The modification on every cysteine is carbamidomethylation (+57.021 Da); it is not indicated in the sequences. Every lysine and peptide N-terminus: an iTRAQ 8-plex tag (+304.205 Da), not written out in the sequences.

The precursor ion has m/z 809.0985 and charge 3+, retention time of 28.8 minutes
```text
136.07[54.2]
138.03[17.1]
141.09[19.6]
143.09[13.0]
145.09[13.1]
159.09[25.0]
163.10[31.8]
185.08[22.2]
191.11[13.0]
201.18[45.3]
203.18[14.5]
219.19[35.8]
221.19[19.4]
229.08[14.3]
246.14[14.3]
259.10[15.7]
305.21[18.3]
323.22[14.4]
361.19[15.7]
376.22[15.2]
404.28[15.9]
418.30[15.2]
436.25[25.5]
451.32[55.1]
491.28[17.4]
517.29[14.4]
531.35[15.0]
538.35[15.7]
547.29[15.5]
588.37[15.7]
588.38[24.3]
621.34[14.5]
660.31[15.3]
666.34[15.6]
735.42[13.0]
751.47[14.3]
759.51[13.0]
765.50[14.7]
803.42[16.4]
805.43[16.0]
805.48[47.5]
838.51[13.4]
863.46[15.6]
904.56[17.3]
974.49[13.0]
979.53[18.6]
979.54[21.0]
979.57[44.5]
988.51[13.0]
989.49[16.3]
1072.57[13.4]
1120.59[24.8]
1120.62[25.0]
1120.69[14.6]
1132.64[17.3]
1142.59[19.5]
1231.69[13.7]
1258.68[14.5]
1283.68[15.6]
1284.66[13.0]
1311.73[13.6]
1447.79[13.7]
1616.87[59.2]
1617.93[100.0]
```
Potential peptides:
1) MQGLAVTDYYPMYHK, 99%
PTMs: only the fixed ones
Explained intensity: 19%
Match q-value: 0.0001
Order taken from the database: Q2-G3, L4-D8, P11-M12
Peak labels:
- 451.32: y1
- 588.38: y2
- 376.22: y3++
- 979.54: y5
- 1142.59: y6
- 436.25: b1
- 621.34: b3
- 1120.59: b8
- 1283.68: b9
- 547.29: b2-NH3
- 803.42: precursor-NH3+++
- 305.21: cleaved tag

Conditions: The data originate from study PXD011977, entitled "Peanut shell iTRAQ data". The sample was obtained from Arachis hypogaea. Digested with trypsin. Acquisition was done on TripleTOF 5600.